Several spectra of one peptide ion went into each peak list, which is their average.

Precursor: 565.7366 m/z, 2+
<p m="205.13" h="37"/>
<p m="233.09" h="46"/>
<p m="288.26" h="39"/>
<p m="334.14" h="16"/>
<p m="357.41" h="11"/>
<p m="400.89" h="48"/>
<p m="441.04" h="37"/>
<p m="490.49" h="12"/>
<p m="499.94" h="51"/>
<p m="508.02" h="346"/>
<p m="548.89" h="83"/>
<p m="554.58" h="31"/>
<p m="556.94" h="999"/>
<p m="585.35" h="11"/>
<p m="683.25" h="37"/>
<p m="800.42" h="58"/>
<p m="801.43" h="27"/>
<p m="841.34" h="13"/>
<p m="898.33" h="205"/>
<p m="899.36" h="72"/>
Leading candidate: TMTNNNS[Phospho]LR
P(correct): 99%
Intensity explained: 73%; Order not fixed by the main ion series: T1-M2, N5-S7, L8-R9
Peak labels: [(288.26, "y2 +LR"), (683.25, "y5 +NNS[Phospho]"), (898.33, "y7 +TN"), (233.09, "b2 +TM"), (334.14, "b3 +T"), (585.35, "y5-H3PO4"), (800.42, "y7-H3PO4"), (400.89, "y7-H3PO4++"), (205.13, "a2"), (556.94, "precursor-H2O++"), (801.43, "y7-H3PO4 iso1"), (899.36, "y7 iso1")]

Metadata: The sample comes from Plasmodium falciparum. Ion dissociation was performed by CID. The fragment scans are low resolution (about ±0.5 m/z).